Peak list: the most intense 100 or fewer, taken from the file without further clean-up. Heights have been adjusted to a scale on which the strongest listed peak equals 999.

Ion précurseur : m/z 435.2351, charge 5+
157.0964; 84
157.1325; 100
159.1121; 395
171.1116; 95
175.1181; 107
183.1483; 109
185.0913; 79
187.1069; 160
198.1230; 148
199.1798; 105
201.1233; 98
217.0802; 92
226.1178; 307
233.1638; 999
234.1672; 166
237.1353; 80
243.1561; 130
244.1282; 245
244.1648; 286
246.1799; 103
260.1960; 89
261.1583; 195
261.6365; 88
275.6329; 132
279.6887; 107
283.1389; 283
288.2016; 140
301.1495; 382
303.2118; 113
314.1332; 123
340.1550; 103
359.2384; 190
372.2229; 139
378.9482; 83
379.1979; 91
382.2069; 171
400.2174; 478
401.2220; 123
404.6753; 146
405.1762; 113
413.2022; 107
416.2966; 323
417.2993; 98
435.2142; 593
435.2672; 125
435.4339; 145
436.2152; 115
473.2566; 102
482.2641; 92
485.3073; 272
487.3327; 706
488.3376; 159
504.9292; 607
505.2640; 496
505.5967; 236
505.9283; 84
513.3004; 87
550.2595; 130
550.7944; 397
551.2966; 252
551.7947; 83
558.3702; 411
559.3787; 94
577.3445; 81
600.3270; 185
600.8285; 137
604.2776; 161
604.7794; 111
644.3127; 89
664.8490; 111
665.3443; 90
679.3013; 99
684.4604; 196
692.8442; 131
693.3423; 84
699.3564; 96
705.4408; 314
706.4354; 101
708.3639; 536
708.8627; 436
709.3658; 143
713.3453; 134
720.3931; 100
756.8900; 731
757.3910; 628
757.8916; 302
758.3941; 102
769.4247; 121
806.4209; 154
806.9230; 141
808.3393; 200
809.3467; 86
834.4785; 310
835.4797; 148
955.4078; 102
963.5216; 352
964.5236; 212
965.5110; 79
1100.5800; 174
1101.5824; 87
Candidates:
- FLGDKVPSEVHEEFAALRK (99%)
Formula: C99H154N26O29
Monoisotopic mass: 2171.1375 Da
Explained intensity: 65%
Cleavages seen: 14 of 18
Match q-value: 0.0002
Residues the ladder does not order: F1-L2, G3-K5, R18-K19
Peak annotations: 157.0964 (int. PS-CO); 171.1116 (int. LG); 185.0913 (int. PS); 217.0802 (int. SE); 233.1638 (a2+); 234.1672 (a2+ M+1); 237.1353 (int. VH); 244.1282 (int. DK); 261.1583 (b2+); 279.6887 (y5++); 301.1495 (int. GDK); 303.2118 (y2+); 314.1332 (int. PSE); 400.2174 (int. GDKV); 401.2220 (int. GDKV M+1); 413.2022 (int. VPSE); 416.2966 (y3+); 417.2993 (y3+ M+1); 473.2566 (y8-H2O++); 482.2641 (y8++); 487.3327 (y4+); 488.3376 (y4+ M+1); 504.9292 (y13+++); 505.2640 (y13+++ M+1); 505.5967 (y13+++ M+2); 505.9283 (y13+++ M+3); 550.2595 (int. PSEVH); 550.7944 (y9++); 551.2966 (y9++ M+1); 551.7947 (y9++ M+2); 558.3702 (y5+); 559.3787 (y5+ M+1); 600.3270 (y10++); 600.8285 (y10++ M+1); 664.8490 (y11++); 679.3013 (int. PSEVHE); 699.3564 (y12-H2O++); 705.4408 (y6+); 708.3639 (y12++); 708.8627 (y12++ M+1); 709.3658 (y12++ M+2); 756.8900 (y13++); 757.3910 (y13++ M+1); 757.8916 (y13++ M+2); 758.3941 (y13++ M+3); 806.4209 (y14++); 806.9230 (y14++ M+1); 834.4785 (y7+); 835.4797 (y7+ M+1); 963.5216 (y8+); 964.5236 (y8+ M+1); 1100.5800 (y9+); 1101.5824 (y9+ M+1)

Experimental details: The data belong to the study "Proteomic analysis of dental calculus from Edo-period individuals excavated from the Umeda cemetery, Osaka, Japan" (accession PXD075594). Experimental condition: organism: Homo sapiens; material: dental calculus (archaeological). For digestion, trypsin was used. How were the spectra acquired? On Q Exactive Plus, using HCD.